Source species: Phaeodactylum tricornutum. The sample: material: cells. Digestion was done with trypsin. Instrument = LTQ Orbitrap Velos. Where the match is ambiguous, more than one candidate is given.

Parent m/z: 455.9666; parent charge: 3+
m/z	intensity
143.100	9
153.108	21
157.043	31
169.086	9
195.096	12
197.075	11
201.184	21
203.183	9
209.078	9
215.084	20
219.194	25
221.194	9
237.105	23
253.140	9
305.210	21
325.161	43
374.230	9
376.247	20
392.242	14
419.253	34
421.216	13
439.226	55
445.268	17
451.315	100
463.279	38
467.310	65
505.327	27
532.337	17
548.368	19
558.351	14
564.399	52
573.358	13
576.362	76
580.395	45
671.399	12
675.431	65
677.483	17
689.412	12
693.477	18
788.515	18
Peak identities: intact tag 305.210 | b1 392.242 | y1 451.315 | b2 505.327 | y2 564.399 | b4-H2O 671.399 | y3 677.483 | b4 689.412
Match: (itraq8)-SLPSLLK(itraq8), low; alternatively (itraq8)-SIPSLLK(itraq8), low
Neutral mass: 1364.878 Da